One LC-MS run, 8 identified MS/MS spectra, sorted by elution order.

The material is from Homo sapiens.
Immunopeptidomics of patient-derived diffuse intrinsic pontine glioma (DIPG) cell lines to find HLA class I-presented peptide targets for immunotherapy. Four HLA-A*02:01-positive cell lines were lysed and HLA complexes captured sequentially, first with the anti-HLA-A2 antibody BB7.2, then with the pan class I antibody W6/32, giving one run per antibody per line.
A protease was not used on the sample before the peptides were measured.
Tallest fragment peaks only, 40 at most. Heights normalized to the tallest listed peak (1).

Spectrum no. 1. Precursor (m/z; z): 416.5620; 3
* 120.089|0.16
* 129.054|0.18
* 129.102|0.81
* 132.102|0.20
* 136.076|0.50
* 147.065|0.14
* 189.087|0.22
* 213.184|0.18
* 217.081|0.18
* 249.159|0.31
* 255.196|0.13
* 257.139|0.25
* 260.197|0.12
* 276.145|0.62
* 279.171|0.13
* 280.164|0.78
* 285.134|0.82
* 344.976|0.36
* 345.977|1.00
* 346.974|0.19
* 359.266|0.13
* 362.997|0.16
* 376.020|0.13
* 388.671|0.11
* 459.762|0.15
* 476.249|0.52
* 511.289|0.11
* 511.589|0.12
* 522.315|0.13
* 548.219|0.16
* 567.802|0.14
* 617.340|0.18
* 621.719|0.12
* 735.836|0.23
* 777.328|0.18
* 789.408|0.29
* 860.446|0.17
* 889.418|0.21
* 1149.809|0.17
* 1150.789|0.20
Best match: SEHGHVEIVKL (probable, 90%)
Chemical formula: C55H90N16O17
Monoisotopic mass: 1246.6670 Da
Taxon: Homo sapiens
Peak annotations:
mz,ion
132.102,y1
189.087,a2
217.081,b2
260.197,y2
359.266,y3
388.671,b7^2+
548.219,b5
889.418,b8

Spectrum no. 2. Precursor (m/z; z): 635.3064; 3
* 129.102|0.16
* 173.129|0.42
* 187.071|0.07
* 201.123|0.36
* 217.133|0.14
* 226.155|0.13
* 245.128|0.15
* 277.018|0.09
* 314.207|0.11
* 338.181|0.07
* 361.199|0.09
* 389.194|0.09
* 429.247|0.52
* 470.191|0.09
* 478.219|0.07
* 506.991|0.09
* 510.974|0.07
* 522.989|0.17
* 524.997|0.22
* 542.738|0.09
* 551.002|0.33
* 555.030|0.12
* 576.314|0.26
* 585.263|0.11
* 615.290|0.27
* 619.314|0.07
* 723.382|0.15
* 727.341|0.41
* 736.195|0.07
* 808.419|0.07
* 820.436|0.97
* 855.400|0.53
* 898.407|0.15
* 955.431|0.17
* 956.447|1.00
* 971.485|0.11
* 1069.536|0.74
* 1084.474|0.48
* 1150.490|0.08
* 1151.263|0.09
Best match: PGPHPEPGEGEPFFPKGQ (probable, 90%)
Chemical formula: C88H122N22O26
Monoisotopic mass: 1902.8901 Da
Taxon: Homo sapiens
Peak annotations:
mz,ion
187.071,y2-NH3
361.199,a4
389.194,b4
429.247,y4
470.191,int. PGEGE
478.219,b10^2+
542.738,b11^2+
576.314,y5
615.290,b6
723.382,y6
820.436,y7
898.407,b9
955.431,b10
1084.474,b11

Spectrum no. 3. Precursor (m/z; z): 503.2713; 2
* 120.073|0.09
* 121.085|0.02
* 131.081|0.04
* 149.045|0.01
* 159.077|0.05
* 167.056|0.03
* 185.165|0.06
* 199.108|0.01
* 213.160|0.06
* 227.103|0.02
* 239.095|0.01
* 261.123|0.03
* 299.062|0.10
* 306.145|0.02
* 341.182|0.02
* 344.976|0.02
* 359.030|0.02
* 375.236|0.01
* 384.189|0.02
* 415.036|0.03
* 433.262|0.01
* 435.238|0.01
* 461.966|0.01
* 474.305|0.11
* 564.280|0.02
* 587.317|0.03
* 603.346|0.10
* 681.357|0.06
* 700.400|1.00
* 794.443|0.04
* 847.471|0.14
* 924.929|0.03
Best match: SAFPEVRSL (confident, 99%)
Chemical formula: C45H72N12O14
Monoisotopic mass: 1004.5291 Da
Taxon: Homo sapiens
Peak annotations:
mz,ion
131.081,a2
159.077,b2
199.108,int. PE-CO
227.103,int. PE
306.145,b3
375.236,y3
474.305,y4
603.346,y5
700.400,y6
847.471,y7

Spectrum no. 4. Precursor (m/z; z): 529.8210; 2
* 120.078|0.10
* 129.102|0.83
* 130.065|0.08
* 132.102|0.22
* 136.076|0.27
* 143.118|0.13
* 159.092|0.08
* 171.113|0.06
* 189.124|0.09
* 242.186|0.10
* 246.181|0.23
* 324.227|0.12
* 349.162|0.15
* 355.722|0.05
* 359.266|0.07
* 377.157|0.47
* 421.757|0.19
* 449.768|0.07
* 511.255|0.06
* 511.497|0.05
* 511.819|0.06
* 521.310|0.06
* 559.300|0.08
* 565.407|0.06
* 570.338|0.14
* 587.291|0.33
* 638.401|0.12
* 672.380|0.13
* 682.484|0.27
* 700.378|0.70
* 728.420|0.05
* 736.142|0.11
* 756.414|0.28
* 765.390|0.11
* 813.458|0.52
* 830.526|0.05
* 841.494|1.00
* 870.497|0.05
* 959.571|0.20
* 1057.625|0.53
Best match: (-17.03)-QQHPLILKV (probable, 95%)
Chemical formula: C50H83N13O12
Monoisotopic mass: 1057.6284 Da
Taxon: Homo sapiens
Peak annotations:
mz,ion
246.181,y2
324.227,int. PLI
349.162,a3
359.266,y3
377.157,b3
521.310,parent-NH3^2+
559.300,a5
565.407,int. PLILK
587.291,b5
672.380,a6
682.484,y6
700.378,b6
813.458,b7

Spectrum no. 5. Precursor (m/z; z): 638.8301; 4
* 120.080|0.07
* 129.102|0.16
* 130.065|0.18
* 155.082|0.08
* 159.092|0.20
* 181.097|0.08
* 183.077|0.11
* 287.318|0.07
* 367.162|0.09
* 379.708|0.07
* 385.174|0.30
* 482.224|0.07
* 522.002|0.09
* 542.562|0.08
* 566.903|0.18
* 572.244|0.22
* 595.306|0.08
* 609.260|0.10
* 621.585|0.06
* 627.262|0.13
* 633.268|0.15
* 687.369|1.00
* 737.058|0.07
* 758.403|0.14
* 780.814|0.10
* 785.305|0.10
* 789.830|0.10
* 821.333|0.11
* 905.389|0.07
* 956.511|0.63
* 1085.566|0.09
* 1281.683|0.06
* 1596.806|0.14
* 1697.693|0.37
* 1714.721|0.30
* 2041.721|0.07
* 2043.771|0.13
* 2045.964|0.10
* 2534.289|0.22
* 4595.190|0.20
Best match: PGTEPLGTTKWLWEPTAPEKGKE (probable, 90%)
Chemical formula: C117H178N28O36
Monoisotopic mass: 2551.2959 Da
Taxon: Homo sapiens
Peak annotations:
mz,ion
155.082,b2
159.092,immonium W
367.162,b4-H2O
379.708,y7^2+
385.174,b4
482.224,b5
595.306,b6
687.369,y6
758.403,y7
956.511,y9
1281.683,b12
1596.806,b14

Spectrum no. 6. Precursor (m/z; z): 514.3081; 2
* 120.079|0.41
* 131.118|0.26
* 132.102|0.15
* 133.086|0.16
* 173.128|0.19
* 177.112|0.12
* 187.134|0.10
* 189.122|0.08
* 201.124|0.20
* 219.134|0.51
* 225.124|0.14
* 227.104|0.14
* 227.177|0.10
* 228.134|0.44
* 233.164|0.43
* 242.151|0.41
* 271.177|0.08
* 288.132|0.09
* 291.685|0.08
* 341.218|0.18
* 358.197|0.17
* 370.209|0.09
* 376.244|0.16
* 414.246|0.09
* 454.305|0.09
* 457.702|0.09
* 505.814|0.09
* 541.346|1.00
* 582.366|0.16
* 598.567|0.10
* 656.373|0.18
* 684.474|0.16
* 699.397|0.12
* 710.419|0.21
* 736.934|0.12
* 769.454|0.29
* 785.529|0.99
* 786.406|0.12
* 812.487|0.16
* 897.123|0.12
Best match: VQILQQVTV (confident, 99%)
Chemical formula: C46H82N12O14
Monoisotopic mass: 1026.6073 Da
Taxon: Homo sapiens
Peak annotations:
mz,ion
201.124,y2-H2O
219.134,y2
228.134,b2
341.218,b3
370.209,int. LQQ
454.305,b4
582.366,b5
710.419,b6

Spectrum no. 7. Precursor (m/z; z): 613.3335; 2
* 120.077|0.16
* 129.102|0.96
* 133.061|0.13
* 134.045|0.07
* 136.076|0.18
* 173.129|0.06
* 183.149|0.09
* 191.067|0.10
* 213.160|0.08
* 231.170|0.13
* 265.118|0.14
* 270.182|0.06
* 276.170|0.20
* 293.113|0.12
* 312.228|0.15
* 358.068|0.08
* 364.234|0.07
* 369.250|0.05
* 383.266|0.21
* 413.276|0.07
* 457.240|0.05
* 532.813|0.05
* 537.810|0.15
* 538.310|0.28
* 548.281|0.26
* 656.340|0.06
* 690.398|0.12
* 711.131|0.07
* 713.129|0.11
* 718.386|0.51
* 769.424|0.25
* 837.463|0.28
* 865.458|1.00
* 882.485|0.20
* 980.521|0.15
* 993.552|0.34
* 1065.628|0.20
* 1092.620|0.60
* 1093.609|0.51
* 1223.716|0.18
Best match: YEILHLPNLN (confident, 99%)
Chemical formula: C57H88N14O16
Monoisotopic mass: 1224.6503 Da
Taxon: Staphylococcus aureus
Peak annotations:
mz,ion
133.061,y1
136.076,immonium Y
265.118,a2
293.113,b2
364.234,int. ILH
457.240,y4
656.340,b5
769.424,b6
980.521,b8
1093.609,b9

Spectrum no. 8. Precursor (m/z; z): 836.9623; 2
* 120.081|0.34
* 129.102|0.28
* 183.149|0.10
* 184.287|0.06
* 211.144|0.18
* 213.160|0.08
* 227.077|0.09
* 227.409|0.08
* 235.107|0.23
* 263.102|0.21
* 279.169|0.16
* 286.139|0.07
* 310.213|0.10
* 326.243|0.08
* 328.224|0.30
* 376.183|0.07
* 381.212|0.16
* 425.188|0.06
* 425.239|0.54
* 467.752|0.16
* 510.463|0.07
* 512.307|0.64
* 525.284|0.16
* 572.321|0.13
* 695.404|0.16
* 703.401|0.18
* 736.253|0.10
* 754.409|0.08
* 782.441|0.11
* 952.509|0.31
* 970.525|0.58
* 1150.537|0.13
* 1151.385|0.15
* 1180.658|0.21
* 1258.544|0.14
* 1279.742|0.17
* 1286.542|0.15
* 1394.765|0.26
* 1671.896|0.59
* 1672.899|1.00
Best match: GDVKPVVSSTPLVDFL (probable, 90%)
Chemical formula: C77H125N17O24
Monoisotopic mass: 1671.9083 Da
Taxon: Homo sapiens
Peak annotations:
mz,ion
120.081,immonium F
279.169,y2
286.139,int. STP
310.213,int. PLV
376.183,y3-H2O
425.239,int. PLVD
525.284,b11-H2O^2+
695.404,b7
703.401,y6
782.441,b8
952.509,b10-H2O
970.525,b10
1180.658,b12
1279.742,b13
1394.765,b14